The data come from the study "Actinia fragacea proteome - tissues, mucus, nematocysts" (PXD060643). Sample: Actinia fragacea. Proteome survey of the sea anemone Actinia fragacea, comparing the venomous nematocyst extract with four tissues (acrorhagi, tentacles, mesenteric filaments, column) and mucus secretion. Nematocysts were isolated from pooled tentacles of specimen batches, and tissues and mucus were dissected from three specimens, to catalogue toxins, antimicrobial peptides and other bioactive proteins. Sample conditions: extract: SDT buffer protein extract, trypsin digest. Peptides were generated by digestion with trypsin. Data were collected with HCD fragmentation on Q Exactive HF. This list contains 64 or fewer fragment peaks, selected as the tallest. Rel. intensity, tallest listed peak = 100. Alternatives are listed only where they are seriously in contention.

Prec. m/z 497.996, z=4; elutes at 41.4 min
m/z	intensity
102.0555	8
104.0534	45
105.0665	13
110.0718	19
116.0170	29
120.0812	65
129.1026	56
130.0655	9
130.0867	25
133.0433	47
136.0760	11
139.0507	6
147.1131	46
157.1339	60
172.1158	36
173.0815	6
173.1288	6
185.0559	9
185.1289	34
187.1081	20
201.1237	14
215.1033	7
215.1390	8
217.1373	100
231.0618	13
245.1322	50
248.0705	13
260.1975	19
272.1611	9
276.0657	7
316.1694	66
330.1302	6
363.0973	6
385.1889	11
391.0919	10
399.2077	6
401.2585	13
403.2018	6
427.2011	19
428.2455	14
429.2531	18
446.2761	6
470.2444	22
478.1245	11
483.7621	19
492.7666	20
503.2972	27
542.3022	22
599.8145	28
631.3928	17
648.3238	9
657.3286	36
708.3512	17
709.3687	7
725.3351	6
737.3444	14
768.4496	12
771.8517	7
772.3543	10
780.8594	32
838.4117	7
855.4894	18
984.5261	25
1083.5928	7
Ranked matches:
1. MIALSC[Carbamidomethyl]DDVESHKGWIK | 99%
Modified residues: carbamidomethylation on C6; Matched intensity: 78%; Cleavages seen: 15 of 16; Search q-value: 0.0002; Protein: Peroxiredoxin-6-like (LOC116304834, A0A6P8IU89); Protein positions: 65-81; Stretches of unproven order: M1-I2
Annotated peaks:
102.0555	8	imm(E)
104.0534	45	imm(M)
105.0665	13	?
110.0718	19	imm(H)
116.0170	29	?
120.0812	65	?
129.1026	56	y1-H2O
130.0655	9	?
130.0867	25	y1-NH3
133.0433	47	imm(C(cam))
136.0760	11	?
139.0507	6	?
147.1131	46	y1
157.1339	60	internal IA-CO
172.1158	36	?
173.0815	6	?
173.1288	6	internal LS-CO
185.0559	9	?
185.1289	34	internal IA
187.1081	20	internal DV-CO
201.1237	14	internal LS
215.1033	7	internal DV
215.1390	8	?
217.1373	100	a2
231.0618	13	internal DD
245.1322	50	b2
248.0705	13	internal SC[Carbamidomethyl]
260.1975	19	y2
272.1611	9	internal ALS
276.0657	7	internal C[Carbamidomethyl]D
316.1694	66	b3
330.1302	6	internal DDV
363.0973	6	internal SC[Carbamidomethyl]D
385.1889	11	?
391.0919	10	internal C[Carbamidomethyl]DD
399.2077	6	?
401.2585	13	a4
403.2018	6	?
427.2011	19	?
428.2455	14	y7 2+
429.2531	18	b4
446.2761	6	y3
470.2444	22	?
478.1245	11	internal SC[Carbamidomethyl]DD
483.7621	19	y8-H2O 2+
492.7666	20	y8 2+
503.2972	27	y4
542.3022	22	y9 2+
599.8145	28	y10 2+
631.3928	17	y5
648.3238	9	y11-H2O 2+
657.3286	36	y11 2+
708.3512	17	?
709.3687	7	?
725.3351	6	?
737.3444	14	y12 2+
768.4496	12	y6
771.8517	7	y13-H2O 2+
772.3543	10	b14 2+
780.8594	32	y13 2+
838.4117	7	?
855.4894	18	y7
984.5261	25	y8
1083.5928	7	y9